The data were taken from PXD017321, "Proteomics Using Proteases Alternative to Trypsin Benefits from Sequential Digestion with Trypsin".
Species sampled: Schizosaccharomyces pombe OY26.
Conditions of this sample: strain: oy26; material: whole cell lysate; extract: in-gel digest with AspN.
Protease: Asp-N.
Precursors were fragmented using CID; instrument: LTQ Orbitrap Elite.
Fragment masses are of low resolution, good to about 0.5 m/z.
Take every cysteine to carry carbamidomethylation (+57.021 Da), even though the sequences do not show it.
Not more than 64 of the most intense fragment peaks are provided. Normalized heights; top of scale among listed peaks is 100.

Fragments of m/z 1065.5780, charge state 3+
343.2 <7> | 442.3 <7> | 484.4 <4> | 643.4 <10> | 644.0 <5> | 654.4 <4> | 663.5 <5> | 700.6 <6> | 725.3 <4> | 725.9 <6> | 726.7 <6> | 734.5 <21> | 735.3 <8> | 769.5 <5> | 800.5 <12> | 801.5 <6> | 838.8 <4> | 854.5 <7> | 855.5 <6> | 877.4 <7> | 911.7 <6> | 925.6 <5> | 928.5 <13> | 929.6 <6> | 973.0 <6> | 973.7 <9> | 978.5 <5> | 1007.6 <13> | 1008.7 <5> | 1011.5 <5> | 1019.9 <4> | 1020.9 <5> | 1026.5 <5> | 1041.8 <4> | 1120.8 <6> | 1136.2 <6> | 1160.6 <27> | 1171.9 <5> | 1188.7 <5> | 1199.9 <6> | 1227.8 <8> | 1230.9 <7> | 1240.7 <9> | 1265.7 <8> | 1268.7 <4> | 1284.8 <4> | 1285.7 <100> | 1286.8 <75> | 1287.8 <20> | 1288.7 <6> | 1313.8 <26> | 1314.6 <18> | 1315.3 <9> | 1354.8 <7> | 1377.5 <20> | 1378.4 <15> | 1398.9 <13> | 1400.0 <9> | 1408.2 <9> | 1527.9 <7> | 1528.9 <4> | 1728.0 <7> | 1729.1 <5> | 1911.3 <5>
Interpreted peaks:
m/z 663.5: y5
m/z 800.5: y6 +H
m/z 928.5: y7 +Q
m/z 1188.7: y9 +FI
m/z 1285.7: y10 +P
m/z 643.4: y10++
m/z 1398.9: y11 +I
m/z 1527.9: y12 +E
m/z 1728.0: y14 +SL
m/z 1284.8: y22++
m/z 1377.5: y24++ +KG
m/z 343.2: b4
m/z 442.3: b5 +V
m/z 854.5: b9
m/z 925.6: b10 +A
m/z 1240.7: b13 +SLD
m/z 1354.8: b14 +N
m/z 734.5: b15++ +L
m/z 1268.7: y10-NH3
m/z 1026.5: y17-H2O++
m/z 801.5: y6 isotope
m/z 929.6: y7 isotope
m/z 1286.8: y10 isotope
m/z 1400.0: y11 isotope
m/z 1528.9: y12 isotope
m/z 1729.1: y14 isotope
Candidate sequences:
#1 [+42.0106]-SAAAVKGVQASLDNLSLEIPFIQHRLDLF (confidence 99%)
Chemical formula: C145H232N38O43; Mass error: -0.4 ppm; Share of listed intensity explained: 55%; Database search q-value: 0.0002; Order not fixed by the main ion series: S1-A4, K6-G7, V8-Q9, S11-D13, S16-L17, F21-I22, R25-F29